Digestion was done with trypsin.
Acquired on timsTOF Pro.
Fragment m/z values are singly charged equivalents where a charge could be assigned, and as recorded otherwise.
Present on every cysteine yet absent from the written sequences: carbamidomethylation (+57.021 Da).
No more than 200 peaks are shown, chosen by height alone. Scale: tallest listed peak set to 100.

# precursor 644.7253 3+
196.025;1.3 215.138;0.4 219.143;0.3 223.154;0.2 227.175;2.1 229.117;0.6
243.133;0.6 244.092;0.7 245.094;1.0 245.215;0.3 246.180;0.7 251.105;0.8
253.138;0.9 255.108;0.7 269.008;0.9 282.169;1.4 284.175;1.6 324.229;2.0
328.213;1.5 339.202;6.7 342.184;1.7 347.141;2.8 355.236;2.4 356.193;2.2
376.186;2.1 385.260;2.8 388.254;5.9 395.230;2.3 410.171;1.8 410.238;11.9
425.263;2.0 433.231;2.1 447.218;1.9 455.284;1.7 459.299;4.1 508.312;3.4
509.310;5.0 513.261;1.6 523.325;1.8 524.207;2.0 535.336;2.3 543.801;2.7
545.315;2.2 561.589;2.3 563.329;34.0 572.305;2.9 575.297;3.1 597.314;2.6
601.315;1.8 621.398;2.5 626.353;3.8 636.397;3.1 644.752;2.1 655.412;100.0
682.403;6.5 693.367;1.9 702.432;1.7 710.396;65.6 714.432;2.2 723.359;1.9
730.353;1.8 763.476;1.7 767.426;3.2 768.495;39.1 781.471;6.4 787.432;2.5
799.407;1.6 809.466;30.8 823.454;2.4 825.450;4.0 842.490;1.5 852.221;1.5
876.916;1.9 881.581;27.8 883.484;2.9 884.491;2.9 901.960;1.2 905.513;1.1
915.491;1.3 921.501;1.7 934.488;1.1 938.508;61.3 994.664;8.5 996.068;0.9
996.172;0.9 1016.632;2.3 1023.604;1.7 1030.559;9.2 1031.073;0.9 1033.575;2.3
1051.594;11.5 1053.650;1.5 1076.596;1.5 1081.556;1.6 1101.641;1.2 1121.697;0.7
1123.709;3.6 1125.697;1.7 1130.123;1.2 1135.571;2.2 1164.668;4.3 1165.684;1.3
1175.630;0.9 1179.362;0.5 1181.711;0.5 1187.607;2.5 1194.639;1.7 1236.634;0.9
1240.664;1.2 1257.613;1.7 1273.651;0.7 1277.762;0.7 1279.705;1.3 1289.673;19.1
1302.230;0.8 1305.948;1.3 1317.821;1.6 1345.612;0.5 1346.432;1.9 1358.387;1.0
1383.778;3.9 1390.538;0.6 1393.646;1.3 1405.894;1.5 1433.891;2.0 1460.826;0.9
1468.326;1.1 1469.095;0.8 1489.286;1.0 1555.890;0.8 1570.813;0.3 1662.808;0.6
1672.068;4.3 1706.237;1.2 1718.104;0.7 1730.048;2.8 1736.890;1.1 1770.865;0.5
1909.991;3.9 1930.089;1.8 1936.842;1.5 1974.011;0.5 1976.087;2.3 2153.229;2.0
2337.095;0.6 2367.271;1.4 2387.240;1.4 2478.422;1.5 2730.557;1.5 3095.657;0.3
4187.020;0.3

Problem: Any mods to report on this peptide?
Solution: None.

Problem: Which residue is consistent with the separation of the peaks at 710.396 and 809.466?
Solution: The distance between the peaks is 99.070, which fits the residue mass of valine (V), 99.068.

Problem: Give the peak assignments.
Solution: y2 at 246.180, y4 at 388.254, y7 at 655.412, y7 2+ at 328.213, y8 at 768.495, y9 at 881.581, y10 at 994.664, y11 at 1123.709, b6 at 563.329, b6 2+ at 282.169, b7 at 710.396, b8 at 809.466, b9 at 938.508, b10 at 1051.594, b11 at 1164.668, b12 at 1277.762, b6-H2O at 545.315, b10-H2O at 1033.575, a6 at 535.336, a7 at 682.403, a8 at 781.471, a10 at 1023.604, EI-CO internal at 215.138, IL internal at 227.175, VE internal at 229.117, EI internal at 243.133, LIP internal at 324.229, PVAA internal at 339.202, LAGL internal at 355.236, FVE internal at 376.186, PVAAA internal at 410.238, VEIL internal at 455.284, PVAAAV internal at 509.310

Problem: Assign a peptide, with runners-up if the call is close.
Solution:
1) HALAGLFVEILIPVAAAVK [very strong, 99%]

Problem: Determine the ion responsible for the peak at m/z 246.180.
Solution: For m/z 246.180, the assignment is y2: the last 2 residues (VK), charge 1+.

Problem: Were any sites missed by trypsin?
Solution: Count: 0.

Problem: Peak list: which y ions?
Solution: y2, y4, y7, y8, y9, y10 and y11.